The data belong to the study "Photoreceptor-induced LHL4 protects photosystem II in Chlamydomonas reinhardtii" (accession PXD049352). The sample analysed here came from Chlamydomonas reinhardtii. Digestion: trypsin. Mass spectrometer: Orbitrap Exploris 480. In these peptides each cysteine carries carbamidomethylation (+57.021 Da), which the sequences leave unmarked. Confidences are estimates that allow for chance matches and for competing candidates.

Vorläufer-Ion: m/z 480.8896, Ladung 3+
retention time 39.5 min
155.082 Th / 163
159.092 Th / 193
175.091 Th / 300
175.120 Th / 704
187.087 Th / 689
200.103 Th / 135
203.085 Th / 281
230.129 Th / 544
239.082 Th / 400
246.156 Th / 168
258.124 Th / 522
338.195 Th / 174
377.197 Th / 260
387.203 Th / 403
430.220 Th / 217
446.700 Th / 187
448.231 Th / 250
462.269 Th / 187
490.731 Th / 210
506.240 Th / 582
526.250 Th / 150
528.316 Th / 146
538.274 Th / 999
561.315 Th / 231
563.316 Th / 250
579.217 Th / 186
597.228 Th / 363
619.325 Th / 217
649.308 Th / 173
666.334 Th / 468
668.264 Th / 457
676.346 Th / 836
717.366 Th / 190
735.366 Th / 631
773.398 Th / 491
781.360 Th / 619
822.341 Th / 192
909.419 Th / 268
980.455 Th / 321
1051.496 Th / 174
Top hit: DDHTQAPGLEAMR
Chance of being right: 0.99
PTMs: none
Calculated mass: 1439.6463 Da
Error: +0.4 ppm
Bonds covered: 7 of 12
Protein's organism: Chlamydomonas reinhardtii
Annotated peaks:
y1 175.120
y3 377.197
y4 506.240
y5 619.325
y6 676.346
y7 773.398
y7²⁺ 387.203
b5 597.228
b6 668.264
b8 822.341
b5-H2O 579.217
Looks chimeric with: AWMAAQDQPHER, 3+, precursor 480.55. Ions: b2 258.124, y4 538.274, y5 666.334, y6 781.360, y7 909.419, y8 980.455, y9 1051.496